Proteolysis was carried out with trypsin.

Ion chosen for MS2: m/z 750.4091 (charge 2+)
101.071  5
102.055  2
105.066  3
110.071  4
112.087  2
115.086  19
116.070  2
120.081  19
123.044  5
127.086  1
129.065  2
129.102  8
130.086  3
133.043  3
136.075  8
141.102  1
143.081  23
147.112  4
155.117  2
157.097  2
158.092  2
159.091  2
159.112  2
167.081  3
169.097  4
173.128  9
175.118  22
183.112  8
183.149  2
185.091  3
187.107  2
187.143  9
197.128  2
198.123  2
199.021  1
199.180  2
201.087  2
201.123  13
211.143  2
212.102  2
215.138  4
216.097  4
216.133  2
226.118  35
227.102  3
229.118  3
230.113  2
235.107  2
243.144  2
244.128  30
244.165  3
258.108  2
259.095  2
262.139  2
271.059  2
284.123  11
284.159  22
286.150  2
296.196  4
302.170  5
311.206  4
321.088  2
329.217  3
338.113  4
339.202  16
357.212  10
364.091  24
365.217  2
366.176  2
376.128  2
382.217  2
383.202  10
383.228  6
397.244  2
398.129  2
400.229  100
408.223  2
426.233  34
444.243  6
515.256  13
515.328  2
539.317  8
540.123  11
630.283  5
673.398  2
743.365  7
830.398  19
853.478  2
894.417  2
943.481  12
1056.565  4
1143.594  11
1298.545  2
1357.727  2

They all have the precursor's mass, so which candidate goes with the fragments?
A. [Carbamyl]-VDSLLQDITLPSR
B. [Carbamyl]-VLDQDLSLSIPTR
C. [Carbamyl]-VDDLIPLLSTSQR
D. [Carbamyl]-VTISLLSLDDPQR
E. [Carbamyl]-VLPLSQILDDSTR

It's D: [Carbamyl]-VTISLLSLDDPQR. b and y ions with a match: 4 for A, 3 for B, 4 for C, 14 for D and 3 for E.

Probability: 90%
Fragment annotation:
- y1, 175.118
- y3, 400.229
- y4, 515.256
- y5, 630.283
- y6, 743.365
- y7, 830.398
- y8, 943.481
- y9, 1056.565
- y10, 1143.594
- y12, 1357.727
- b1, 143.081
- b2, 244.128
- b3, 357.212
- b4, 444.243
- y1-NH3, 158.092
- y2-NH3, 286.150
- y3-H2O, 382.217
- y3-NH3, 383.202
- b2-H2O, 226.118
- b3-H2O, 339.202
- b4-H2O, 426.233
- b5-H2O, 539.317
- a1, 115.086
- a2, 216.133
- a3, 329.217
- internal-IS-CO, 173.128
- internal-IS-H2O, 183.112
- internal-TI-CO, 187.143
- internal-TI-H2O, 197.128
- internal-IS, 201.123
- internal-TI, 215.138
- internal-LD, 229.118
- internal-TIS-H2O, 284.159
- internal-TIS, 302.170
- immonium Q, 101.071
- immonium R-NH3, 112.087